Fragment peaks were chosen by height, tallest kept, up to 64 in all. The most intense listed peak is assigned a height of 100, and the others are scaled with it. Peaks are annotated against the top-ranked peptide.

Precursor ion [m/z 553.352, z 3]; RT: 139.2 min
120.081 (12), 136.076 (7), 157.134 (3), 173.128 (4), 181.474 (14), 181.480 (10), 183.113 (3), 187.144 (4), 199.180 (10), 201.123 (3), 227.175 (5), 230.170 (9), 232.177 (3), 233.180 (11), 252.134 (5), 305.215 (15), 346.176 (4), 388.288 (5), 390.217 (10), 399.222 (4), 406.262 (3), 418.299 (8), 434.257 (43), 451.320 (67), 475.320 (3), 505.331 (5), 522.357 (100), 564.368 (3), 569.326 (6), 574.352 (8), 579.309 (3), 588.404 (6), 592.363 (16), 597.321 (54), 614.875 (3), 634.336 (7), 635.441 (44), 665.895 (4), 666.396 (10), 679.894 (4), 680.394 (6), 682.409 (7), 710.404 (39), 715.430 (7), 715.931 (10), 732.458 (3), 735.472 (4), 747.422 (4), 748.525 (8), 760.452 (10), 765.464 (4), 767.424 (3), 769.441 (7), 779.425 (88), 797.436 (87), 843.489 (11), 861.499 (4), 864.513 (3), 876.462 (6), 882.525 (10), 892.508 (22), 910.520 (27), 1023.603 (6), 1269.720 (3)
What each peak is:
136.076 → imm Y
173.128 → int. LS-CO
183.113 → int. LS-H2O
199.180 → int. II-CO
201.123 → int. LS
227.175 → int. II
305.215 → intact tag
406.262 → a(1)
434.257 → b(1)
451.320 → y(1)
505.331 → y(2)-NH3
522.357 → y(2)
569.326 → a(2)
579.309 → b(2)-H2O
597.321 → b(2)
635.441 → y(3)
682.409 → a(3)
710.404 → b(3)
748.525 → y(4)
769.441 → a(4)
779.425 → b(4)-H2O
797.436 → b(4)
882.525 → a(5)
892.508 → b(5)-H2O
910.520 → b(5)
1023.603 → b(6)
Peptide call: (+304.21)-EYLSIIIAK(+304.21)
Confidence in the match: high
Modified residues: a TMTpro tag on the N-terminus and a TMTpro tag on K9
Calculated mass: 1657.0311 Da
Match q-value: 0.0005
Observed mass: 1657.034 Da
Order not shown by the fragments: none

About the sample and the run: Species in the dataset: Homo sapiens and Mus musculus. Recorded for this sample: run type: fraction series; material: hippocampus; tmt channels: wild type and Crbn knockout mice (4 each); fraction: 7. Digestion was done with trypsin. These are HCD spectra acquired on Orbitrap Eclipse.